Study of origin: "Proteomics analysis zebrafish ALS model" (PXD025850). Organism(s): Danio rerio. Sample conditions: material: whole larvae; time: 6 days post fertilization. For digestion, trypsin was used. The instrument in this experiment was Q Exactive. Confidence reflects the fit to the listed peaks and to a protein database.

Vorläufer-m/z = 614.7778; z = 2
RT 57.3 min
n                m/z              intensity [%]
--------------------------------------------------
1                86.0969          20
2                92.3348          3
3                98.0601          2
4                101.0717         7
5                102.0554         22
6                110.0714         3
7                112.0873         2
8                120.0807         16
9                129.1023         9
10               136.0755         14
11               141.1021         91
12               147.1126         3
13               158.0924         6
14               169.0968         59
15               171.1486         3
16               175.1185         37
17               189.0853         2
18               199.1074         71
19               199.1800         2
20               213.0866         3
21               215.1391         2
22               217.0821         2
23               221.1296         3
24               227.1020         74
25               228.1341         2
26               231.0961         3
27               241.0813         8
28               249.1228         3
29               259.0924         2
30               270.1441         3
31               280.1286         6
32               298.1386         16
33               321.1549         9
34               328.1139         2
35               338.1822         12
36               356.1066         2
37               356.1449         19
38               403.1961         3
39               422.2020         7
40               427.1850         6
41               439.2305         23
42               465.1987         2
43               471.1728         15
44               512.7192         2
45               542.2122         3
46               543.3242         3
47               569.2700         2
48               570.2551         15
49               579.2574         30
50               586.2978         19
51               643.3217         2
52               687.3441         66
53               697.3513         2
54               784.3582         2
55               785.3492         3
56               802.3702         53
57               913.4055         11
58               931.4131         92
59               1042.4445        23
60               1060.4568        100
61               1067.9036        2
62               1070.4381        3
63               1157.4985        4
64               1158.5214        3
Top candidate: APEEDTFTYR
Certainty: near certain
Mods: none
Calculated mass: 1227.5408 Da
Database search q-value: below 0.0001
Source protein: Synaptic vesicle membrane protein VAT-1 homolog (vat1, Q8JFV8)
Location: 63-72
Taxon: Danio rerio
Neutral mass: 1227.541 Da
Stretches of unproven order: none
Peaks accounted for: 102.06 is imm(E) | 112.09 is imm(R-NH3) | 120.08 is imm(F) | 136.08 is imm(Y) | 141.10 is a2 | 158.09 is y1-NH3 | 169.10 is b2 | 175.12 is y1 | 189.09 is internal DT-CO | 199.11 is internal PE-CO | 217.08 is internal DT | 221.13 is internal TF-CO | 227.10 is internal PE | 231.10 is internal EE-CO | 241.08 is internal EE-H2O | 249.12 is internal TF | 259.09 is internal EE | 270.14 is a3 | 280.13 is b3-H2O | 298.14 is b3 | 321.15 is y2-NH3 | 338.18 is y2 | 356.14 is internal PEE | 422.20 is y3-NH3 | 427.19 is b4 | 439.23 is y3 | 465.20 is internal DTFT | 471.17 is internal PEED | 542.21 is b5 | 569.27 is y4-NH3 | 570.26 is y9-H2O 2+ | 579.26 is y9 2+ | 586.30 is y4 | 687.34 is y5 | 784.36 is y6-H2O | 785.35 is y6-NH3 | 802.37 is y6 | 913.41 is y7-H2O | 931.41 is y7 | 1042.44 is y8-H2O | 1060.46 is y8 | 1157.50 is y9